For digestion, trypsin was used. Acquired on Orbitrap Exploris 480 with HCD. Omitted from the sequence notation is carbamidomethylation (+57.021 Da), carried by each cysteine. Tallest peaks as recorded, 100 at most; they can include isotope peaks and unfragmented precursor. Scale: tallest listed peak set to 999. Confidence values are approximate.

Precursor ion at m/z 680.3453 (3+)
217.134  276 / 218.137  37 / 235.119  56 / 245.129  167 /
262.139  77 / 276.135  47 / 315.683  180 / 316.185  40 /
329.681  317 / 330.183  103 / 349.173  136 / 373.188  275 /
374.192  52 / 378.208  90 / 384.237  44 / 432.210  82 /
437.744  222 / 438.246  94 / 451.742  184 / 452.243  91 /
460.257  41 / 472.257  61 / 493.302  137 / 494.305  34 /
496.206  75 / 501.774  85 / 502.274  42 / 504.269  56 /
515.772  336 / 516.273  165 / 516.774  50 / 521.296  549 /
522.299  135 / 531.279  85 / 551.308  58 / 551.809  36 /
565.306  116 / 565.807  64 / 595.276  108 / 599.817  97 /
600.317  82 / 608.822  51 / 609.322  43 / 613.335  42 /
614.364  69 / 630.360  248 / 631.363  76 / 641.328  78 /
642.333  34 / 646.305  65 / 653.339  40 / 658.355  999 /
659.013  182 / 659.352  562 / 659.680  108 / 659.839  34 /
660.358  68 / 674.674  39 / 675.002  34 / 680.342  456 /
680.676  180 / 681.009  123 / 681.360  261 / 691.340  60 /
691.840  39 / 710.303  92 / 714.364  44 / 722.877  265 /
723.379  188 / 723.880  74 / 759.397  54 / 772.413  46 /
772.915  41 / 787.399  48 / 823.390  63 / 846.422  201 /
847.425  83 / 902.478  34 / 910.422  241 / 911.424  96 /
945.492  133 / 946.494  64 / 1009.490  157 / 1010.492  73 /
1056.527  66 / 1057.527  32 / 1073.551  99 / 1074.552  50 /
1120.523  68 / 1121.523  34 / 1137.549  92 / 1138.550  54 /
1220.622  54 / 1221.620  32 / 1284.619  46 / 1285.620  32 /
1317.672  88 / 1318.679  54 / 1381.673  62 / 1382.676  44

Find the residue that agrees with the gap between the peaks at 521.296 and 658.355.
The residue matching the gap of 137.059 is histidine (H), residue mass 137.059.

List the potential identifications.
RLNHHPFQVSIDVM[Oxidation]SDK
ID confidence: confident

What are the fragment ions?
y2 at 262.139, y3 at 349.173, y4 at 496.206, y5 at 595.276, y6 at 710.303, y7 at 823.390, y8 at 910.422, y9 at 1009.490, y10 at 1137.549, y11 at 1284.619, y12 at 1381.673, y12(2+) at 691.340, b3 at 384.237, b4 at 521.296, b5 at 658.355, b5(2+) at 329.681, b6(2+) at 378.208, b7 at 902.478, b7(2+) at 451.742, b8(2+) at 515.772, b9(2+) at 565.306, b10(2+) at 608.822, b12(2+) at 722.877, b13(2+) at 772.413, y4-CH4SO at 432.210, y5-CH4SO at 531.279, y6-CH4SO at 646.305, y8-CH4SO at 846.422, y9-CH4SO at 945.492, y10-CH4SO at 1073.551, y10-NH3 at 1120.523, y11-CH4SO at 1220.622, y12-CH4SO at 1317.672, b4-NH3 at 504.269, b5-NH3 at 641.328, b10-H2O(2+) at 599.817, b12-NH3(2+) at 714.364, a4 at 493.302, a5 at 630.360, precursor-CH4SO(3+) at 659.013, precursor-NH3(3+) at 674.674, precursor(3+) at 680.342, internal-PF-CO at 217.134, internal-HP at 235.119, internal-PF at 245.129, internal-FQ at 276.135, internal-PFQ at 373.188, internal-PFQV at 472.257, internal-PF-CO 13C at 218.137, b5(2+) 13C at 330.183, internal-PFQ 13C at 374.192, b7(2+) 13C at 452.243, a4 13C at 494.305, b8(2+) 13C at 516.273, b8(2+) 13C2 at 516.774, b4 13C at 522.299, b9(2+) 13C at 565.807, b10-H2O(2+) 13C at 600.317, b10(2+) 13C at 609.322, a5 13C at 631.363, b5-NH3 13C at 642.333, precursor-NH3(3+) 13C at 675.002, precursor(3+) 13C at 680.676, precursor(3+) 13C2 at 681.009, y12(2+) 13C at 691.840, b12(2+) 13C at 723.379, b12(2+) 13C2 at 723.880, b13(2+) 13C at 772.915, y8-CH4SO 13C at 847.425, y8 13C at 911.424, y9-CH4SO 13C at 946.494, y9 13C at 1010.492, y10-CH4SO 13C at 1074.552, y10-NH3 13C at 1121.523, y10 13C at 1138.550, y11-CH4SO 13C at 1221.620, y11 13C at 1285.620, y12-CH4SO 13C at 1318.679, y12 13C at 1382.676

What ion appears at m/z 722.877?
The peak at m/z 722.877 is the ion b12(2+), which here means the first 12 residues (RLNHHPFQVSID), charge 2+.

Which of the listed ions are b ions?
b3, b4, b5, b6, b7, b8, b9, b10, b12 and b13.

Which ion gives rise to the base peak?
The peak at m/z 658.355 comes from b5, that is, the first 5 residues (RLNHH), charge 1+.

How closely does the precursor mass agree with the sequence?
Expected m/z 680.3424; deviation +4.2 ppm.